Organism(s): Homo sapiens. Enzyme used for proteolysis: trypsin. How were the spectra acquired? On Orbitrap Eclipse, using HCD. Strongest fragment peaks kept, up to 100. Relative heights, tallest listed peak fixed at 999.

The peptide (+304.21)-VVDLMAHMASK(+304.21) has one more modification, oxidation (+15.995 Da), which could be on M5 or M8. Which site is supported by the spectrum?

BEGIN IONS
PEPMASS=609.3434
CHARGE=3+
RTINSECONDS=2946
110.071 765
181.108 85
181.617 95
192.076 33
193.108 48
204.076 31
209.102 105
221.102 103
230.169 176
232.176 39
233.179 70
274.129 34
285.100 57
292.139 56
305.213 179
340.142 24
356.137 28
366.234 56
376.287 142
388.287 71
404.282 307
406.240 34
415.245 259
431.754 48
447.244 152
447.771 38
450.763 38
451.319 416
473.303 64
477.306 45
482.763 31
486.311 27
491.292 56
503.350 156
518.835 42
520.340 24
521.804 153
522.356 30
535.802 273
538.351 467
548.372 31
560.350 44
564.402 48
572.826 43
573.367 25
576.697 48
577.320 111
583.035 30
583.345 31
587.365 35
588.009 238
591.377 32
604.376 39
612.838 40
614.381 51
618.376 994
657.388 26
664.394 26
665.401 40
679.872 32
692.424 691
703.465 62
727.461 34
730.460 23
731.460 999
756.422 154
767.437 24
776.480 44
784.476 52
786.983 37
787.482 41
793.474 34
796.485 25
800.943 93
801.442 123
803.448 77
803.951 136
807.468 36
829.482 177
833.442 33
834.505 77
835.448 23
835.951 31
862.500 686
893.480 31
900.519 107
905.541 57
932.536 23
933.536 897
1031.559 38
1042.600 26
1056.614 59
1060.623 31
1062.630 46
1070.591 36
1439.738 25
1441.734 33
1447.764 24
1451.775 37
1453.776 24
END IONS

Agreement with b7++ at 535.802, b5+ at 862.500 and b6+ at 933.536 is found for M8 but not for M5. The modification is placed on M8, which gives (+304.21)-VVDLMAHM(+15.99)ASK(+304.21).

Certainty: 0.99
Annotated peaks: imm(H) at 110.071 | internal AH-CO at 181.108 | internal AH at 209.102 | internal HM(+15.99) at 285.100 | cleaved tag at 305.213 | internal MAH at 340.142 | internal AHM(+15.99) at 356.137 | a1+ at 376.287 | b1+ at 404.282 | y5-CH4SO++ at 415.245 | y5++ at 447.244 | y6-CH4SO++ at 450.763 | y1+ at 451.319 | y6++ at 482.763 | b2+ at 503.350 | y2-H2O+ at 520.340 | b7++ at 535.802 | y2+ at 538.351 | precursor-CH4SO+++ at 588.009 | y3-H2O+ at 591.377 | b3+ at 618.376 | y4-CH4SO+ at 692.424 | a4+ at 703.465 | b4+ at 731.460 | y4+ at 756.422 | y5-CH4SO+ at 829.482 | a5+ at 834.505 | b5+ at 862.500 | y5+ at 893.480 | y6-CH4SO+ at 900.519 | a6+ at 905.541 | b6+ at 933.536 | y7-CH4SO+ at 1031.559 | a7+ at 1042.600 | b7+ at 1070.591